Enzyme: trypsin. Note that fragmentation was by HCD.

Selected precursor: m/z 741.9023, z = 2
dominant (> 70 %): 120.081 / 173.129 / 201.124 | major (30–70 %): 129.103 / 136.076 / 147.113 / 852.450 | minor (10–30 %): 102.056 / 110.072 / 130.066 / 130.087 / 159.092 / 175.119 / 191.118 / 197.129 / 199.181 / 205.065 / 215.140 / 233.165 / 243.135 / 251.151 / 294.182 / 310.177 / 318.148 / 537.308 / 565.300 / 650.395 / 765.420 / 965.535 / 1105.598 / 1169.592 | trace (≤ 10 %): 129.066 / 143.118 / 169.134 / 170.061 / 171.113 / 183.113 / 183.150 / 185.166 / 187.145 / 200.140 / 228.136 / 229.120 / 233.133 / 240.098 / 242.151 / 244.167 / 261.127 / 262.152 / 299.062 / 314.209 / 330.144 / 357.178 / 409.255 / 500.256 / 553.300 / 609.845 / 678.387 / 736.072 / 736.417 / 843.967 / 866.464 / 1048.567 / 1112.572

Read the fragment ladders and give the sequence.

At charge 2+, a precursor m/z of 741.9023 gives a neutral mass of 1481.790 Da.

For the y series, read from the C-terminus and start from water plus a proton (19.018):
y1 147.113: +128.095 = K
y2 310.177: +163.064 = Y
y4 537.308: +227.131 = possibly A + R, or L/I + N, or Q + V (order not shown)
y5 650.395: +113.087 = L/I
y6 765.420: +115.025 = D
y7 852.450: +87.030 = S
y8 965.535: +113.085 = L/I
y9 1112.572: +147.037 = M(+15.99)
y10 1169.592: +57.020 = G
Step from the last y ion to MH+: 313.21 = a gap, left open

b ladder as read from the N-terminus, with a proton (1.007) as the base:
b2 201.124: +200.117 = possibly L/I + S, or T + V (order not shown)
b3 314.209: +113.085 = L/I

Reading, N- to C-terminus: <200.117>LGM(+15.99)LSDL<227.131>YK (unresolved stretches are given as masses). L is written for L/I.

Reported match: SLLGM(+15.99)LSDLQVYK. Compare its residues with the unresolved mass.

200.117 Da is SL, whose residues add up to 200.116.
227.131 Da is QV, whose residues add up to 227.127.
Calculated mass 1481.780 Da; observed 1481.790 Da.

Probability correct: 0.90
Matched peaks: 129.103 y1-18, 130.087 y1-17, 136.076 Imm-Y, 143.118 internal LG-28, 147.113 y1, 171.113 internal LG, 173.129 a2, 183.113 b2-18, 200.140 internal QV-28, 201.124 b2, 205.065 internal GM(+15.99), 228.136 internal QV, 229.120 internal DL, 233.133 internal M(+15.99)L-28, 242.151 internal LQ, 261.127 internal M(+15.99)L, 310.177 y2, 314.209 b3, 318.148 internal LGM(+15.99), 357.178 internal DLQ, 500.256 b5-18, 537.308 y4, 650.395 y5, 765.420 y6, 852.450 y7, 965.535 y8, 1048.567 y9-64, 1105.598 y10-64, 1112.572 y9, 1169.592 y10